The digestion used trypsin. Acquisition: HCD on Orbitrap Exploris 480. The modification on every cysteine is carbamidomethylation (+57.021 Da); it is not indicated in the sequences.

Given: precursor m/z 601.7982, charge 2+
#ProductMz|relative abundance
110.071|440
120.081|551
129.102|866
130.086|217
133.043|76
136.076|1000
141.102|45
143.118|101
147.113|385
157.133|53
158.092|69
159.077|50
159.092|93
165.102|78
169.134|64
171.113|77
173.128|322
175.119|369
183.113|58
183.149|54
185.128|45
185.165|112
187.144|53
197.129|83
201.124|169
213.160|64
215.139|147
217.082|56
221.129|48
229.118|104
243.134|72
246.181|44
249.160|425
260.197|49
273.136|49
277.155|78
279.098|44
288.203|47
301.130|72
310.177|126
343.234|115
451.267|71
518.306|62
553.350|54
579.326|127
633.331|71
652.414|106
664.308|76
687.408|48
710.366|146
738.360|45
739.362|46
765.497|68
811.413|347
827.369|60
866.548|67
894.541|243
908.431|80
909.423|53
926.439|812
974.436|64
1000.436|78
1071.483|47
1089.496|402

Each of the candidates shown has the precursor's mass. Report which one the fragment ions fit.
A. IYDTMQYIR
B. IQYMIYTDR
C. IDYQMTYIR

A, which is IYDTMQYIR.

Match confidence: 99%
Annotation:
- 136.08: Y immonium
- 926.44: y7
- 249.16: a2
- 1089.50: y8
- 175.12: y1
- 811.41: y6
- 710.37: y5
- 579.33: y4
- 908.43: y7-H2O
- 277.16: b2
- 451.27: y3
- 158.09: y1-NH3
- 217.08: int DT
- 909.42: y7-NH3
- 288.20: y2
- 279.10: int YD